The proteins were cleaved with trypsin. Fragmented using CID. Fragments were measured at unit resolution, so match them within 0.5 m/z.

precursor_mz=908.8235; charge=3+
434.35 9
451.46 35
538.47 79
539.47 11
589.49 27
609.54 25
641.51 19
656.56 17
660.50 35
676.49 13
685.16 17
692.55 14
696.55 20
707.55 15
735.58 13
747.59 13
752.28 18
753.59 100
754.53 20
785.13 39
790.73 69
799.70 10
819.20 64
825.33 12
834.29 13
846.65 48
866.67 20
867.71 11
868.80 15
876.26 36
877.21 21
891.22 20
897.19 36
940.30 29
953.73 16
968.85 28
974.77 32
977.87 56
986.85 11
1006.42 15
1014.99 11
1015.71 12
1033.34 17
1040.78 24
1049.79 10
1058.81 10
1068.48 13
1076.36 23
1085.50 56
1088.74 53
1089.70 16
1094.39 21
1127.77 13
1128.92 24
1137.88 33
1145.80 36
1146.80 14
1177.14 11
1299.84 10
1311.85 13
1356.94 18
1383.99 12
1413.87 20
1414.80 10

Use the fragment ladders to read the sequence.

The precursor at m/z 908.8235 with charge 3+ has a neutral mass of 2723.449 Da.

From the C-terminus, the y series, with water plus one proton (19.018) as its origin:
y1 451.46: +432.44 = K(+304.21)
y2 538.47: +87.01 = S
y3 609.54: +71.07 = A
y4 696.55: +87.01 = S
y5 753.59: +57.04 = G
y6 866.67: +113.08 = L/I
y7 953.73: +87.06 = S
y8 1040.78: +87.05 = S
y9 1127.77: +86.99 = S
y11 1311.85: +184.08 = a mass that would fit A + L/I, or P + S
Intact peptide (MH+) less the final y ion: 1412.61 = residues left unassigned

The b ions, taken from the N-terminus, build up from a proton (1.007):
b(n) 589.49: +588.48 = a mass that would fit F + H, or H + M(+15.99), or Q + R, after taking off the terminal +304.21
b(n) 660.50: +71.01 = A
b(n) 747.59: +87.09 = S
b(n) 846.65: +99.06 = V
b(n) 974.77: +128.12 = Q
b(n) 1088.74: +113.97 = N
b(n) 1145.80: +57.06 = G
b(n) 1299.84: +154.04 = a mass that would fit G + P
b(n) 1356.94: +57.10 = G
b(n) 1413.87: +56.93 = G

Putting the steps together: [588.48]ASVQNG[154.04]GG[184.08]SSSLGSASK(+304.21). This is not a full sequence. Any L could be I.

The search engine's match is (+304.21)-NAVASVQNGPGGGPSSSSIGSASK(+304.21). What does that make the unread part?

588.48 = (+304.21)-NAV (calculated 588.356)
154.04 = PG (calculated 154.074)
184.08 = PS (calculated 184.085)
Calculated mass 2723.434 Da; observed 2723.449 Da.

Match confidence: 0.99
Ion assignments: y1 at 451.46, y2 at 538.47, y3 at 609.54, y4 at 696.55, y5 at 753.59, y6 at 866.67, y7 at 953.73, y8 at 1040.78, y9 at 1127.77, y11 at 1311.85, y11²⁺ at 656.56, y12²⁺ at 685.16, y15²⁺ at 790.73, y16²⁺ at 819.20, y17²⁺ at 876.26, y18²⁺ at 940.30, y20²⁺ at 1033.34, b3 at 589.49, b4 at 660.50, b5 at 747.59, b6 at 846.65, b7 at 974.77, b8 at 1088.74, b9 at 1145.80, b11 at 1299.84, b12 at 1356.94, b13 at 1413.87, b13²⁺ at 707.55, b15²⁺ at 799.70, b19²⁺ at 986.85, b21²⁺ at 1058.81, b22²⁺ at 1094.39, b23²⁺ at 1137.88, y5-H2O at 735.58, b16-H2O²⁺ at 834.29, b19-H2O²⁺ at 977.87, b21-H2O²⁺ at 1049.79, y2 isotope at 539.47, y5 isotope at 754.53, y6 isotope at 867.71, b8 isotope at 1089.70, b9 isotope at 1146.80, b13 isotope at 1414.80